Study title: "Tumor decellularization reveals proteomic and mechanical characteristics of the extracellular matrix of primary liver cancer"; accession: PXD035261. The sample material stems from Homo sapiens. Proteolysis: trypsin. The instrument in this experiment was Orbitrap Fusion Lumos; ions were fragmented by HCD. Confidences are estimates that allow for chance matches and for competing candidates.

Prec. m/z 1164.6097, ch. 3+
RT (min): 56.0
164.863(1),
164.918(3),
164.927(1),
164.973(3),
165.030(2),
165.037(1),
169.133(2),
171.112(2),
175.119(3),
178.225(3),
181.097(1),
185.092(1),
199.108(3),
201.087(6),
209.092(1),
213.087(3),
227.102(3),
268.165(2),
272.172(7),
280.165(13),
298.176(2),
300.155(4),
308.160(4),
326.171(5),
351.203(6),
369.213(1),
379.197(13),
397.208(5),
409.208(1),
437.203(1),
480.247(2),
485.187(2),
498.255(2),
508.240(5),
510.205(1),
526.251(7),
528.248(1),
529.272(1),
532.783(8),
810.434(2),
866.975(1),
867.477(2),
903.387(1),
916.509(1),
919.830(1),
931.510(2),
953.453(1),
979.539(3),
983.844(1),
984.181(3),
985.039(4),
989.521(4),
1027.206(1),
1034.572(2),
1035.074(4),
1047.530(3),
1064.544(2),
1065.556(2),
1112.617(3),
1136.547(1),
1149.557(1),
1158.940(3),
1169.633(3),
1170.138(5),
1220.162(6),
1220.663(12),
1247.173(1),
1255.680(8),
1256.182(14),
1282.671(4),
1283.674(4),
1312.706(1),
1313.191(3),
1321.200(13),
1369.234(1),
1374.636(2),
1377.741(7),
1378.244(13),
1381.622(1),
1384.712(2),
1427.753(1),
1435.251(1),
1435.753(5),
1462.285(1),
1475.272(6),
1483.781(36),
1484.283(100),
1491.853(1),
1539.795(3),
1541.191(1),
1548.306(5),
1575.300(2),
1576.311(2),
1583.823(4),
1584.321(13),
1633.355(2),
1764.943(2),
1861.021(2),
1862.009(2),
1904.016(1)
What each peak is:
1484.283  y27++ M+1
1483.781  y27++
1256.182  y23++ M+1
379.197  b4-H2O
1321.200  y24++
1378.244  y25++ M+1
1584.321  y29++ M+1
1220.663  y22++ M+1
1255.680  y23++
532.783  y9++
1377.741  y25++
526.251  b5
1220.162  y22++
1475.272  y27-NH3++
1170.138  y21++ M+1
508.240  b5-H2O
397.208  b4
326.171  b3
1548.306  y28++
1035.074  y18++ M+1
1583.823  y29++
985.039  y17++
300.155  internal VAE
308.160  b3-H2O
227.102  b2
199.108  a2
1112.617  y20++
175.119  y1
1158.940  precursor-NH3+++
1169.633  y21++
1539.795  y28-NH3++
1047.530  y9-NH3
298.176  a3
268.165  internal PVA
1034.572  y18++
867.477  y15++ M+1
498.255  a5
810.434  y14++
1633.355  y30++
1575.300  y29-NH3++
1435.251  y26++
529.272  y4
1247.173  y23-NH3++
1369.234  y25-NH3++
866.975  y15++
209.092  b2-H2O
369.213  a4
528.248  internal PDIMA
916.509  y16++
Plausible peptides:
#1 EPVAEPDIMATNGVVHVITNVLQPPANRPQER | confident, 99%
Mods: none; Molecular formula: C151H247N45O48S; Calculated monoisotopic mass: 3490.7991 Da; Intensity explained: 74%; Bond coverage: 19 of 31; Protein match: Transforming growth factor-beta-induced protein ig-h3 (TGFBI, Q15582)